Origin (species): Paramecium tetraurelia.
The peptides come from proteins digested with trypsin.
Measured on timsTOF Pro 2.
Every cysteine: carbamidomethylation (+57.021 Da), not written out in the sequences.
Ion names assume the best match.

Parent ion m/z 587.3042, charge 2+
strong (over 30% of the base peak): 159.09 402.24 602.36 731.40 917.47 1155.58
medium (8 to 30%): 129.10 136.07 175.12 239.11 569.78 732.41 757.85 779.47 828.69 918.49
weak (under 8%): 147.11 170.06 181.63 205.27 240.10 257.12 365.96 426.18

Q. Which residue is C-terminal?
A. The residue is arginine (R).

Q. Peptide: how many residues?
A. Peptide length = 10 residues.

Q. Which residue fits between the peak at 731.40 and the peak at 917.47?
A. It works out to 186.07, which fits tryptophan (W) (residue mass 186.08).

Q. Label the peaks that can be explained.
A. y1 +R (175.12); y4 +GAV (402.24); y6 +SL (602.36); y7 +E (731.40); y8 +W (917.47); b2 +QQ (257.12); b2-18 (239.11); b2-17 (240.10); b3-17 (426.18); imm W (159.09)

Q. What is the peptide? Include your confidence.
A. QQWESLGAVR
ID confidence: 0.99
Also possible: none

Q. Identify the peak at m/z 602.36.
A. m/z 602.36, ion y6, the last 6 residues (SLGAVR), charge 1+.

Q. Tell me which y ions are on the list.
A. y1, y4, y6, y7 and y8.